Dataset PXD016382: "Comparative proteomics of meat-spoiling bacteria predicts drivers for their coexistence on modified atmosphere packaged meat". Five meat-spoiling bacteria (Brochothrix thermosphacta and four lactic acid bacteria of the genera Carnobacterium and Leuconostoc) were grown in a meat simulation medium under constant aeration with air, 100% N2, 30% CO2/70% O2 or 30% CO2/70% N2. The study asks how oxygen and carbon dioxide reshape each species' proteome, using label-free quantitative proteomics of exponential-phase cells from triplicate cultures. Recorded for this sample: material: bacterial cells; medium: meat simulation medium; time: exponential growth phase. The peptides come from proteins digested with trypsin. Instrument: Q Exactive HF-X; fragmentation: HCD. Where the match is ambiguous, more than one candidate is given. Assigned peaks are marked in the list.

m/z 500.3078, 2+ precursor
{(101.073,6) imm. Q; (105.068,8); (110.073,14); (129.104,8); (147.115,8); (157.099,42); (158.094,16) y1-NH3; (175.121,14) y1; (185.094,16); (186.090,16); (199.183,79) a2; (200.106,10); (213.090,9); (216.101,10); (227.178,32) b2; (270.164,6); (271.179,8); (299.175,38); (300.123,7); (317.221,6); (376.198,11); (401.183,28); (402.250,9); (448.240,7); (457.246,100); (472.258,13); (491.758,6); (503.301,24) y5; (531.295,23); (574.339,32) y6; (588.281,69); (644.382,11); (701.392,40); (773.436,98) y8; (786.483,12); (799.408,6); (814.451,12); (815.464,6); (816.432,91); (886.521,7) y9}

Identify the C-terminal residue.
R (arginine).

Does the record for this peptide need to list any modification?
No, there is none to report.

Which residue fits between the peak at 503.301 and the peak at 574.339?
The interval measures 71.038 and matches alanine (A), residue mass 71.037.

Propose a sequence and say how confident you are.
IIAQAGLASR [confident, 99%]
Likely interfering peptide: NALIPDNSR/2 at m/z 500.27, with b2 186.090, b3 299.175, y3 376.198, y5 588.281, y7 814.451